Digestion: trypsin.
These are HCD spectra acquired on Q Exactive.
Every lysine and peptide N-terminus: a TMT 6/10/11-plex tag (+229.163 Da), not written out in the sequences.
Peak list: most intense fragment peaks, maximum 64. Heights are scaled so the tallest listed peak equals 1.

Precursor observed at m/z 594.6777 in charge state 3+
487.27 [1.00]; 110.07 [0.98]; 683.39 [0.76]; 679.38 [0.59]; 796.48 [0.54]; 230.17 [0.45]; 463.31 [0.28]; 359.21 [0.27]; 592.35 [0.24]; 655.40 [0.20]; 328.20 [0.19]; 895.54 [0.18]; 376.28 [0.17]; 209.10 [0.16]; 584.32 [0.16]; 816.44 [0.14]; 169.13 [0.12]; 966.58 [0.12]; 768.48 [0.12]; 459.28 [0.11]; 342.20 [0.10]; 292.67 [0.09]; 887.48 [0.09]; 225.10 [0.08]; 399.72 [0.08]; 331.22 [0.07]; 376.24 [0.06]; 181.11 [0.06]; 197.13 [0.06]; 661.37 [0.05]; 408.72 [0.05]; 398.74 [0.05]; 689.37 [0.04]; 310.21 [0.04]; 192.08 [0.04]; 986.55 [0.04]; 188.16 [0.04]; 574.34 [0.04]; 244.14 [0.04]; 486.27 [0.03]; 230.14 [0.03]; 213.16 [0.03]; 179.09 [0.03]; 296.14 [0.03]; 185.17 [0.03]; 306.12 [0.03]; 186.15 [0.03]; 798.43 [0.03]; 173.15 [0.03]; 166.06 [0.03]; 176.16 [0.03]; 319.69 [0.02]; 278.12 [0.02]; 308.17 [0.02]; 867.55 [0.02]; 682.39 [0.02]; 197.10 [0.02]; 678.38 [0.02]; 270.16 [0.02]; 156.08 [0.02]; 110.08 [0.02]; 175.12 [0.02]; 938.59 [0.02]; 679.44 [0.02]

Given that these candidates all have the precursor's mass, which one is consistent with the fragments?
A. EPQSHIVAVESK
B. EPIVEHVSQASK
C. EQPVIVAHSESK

The answer is EQPVIVAHSESK, option C. Per candidate, the matched b and y ions number 5 for A, 3 for B and 15 for C.

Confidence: 99%
Peak annotations:
mz,ion
110.07,Imm-H
169.13,int(PV-CO)
181.11,int(AH-CO)
185.17,int(VI-CO)
197.10,int(HS-CO)
197.13,int(PV)
209.10,int(AH)
213.16,int(VI)
225.10,int(HS)
230.17,whole tag
278.12,int(AHS-H2O)
296.14,int(AHS)
308.17,int(VAH)
310.21,int(PVI)
331.22,a1
359.21,b1
376.28,y1
399.72,y5-H2O(2+)
408.72,y5(2+)
459.28,a2
463.31,y2
487.27,b2
574.34,y3-H2O
584.32,b3
592.35,y3
655.40,a4
661.37,y4-H2O
679.38,y4
683.39,b4
768.48,a5
796.48,b5
798.43,y5-H2O
816.44,y5
867.55,a6
887.48,y6
895.54,b6
938.59,a7
966.58,b7
986.55,y7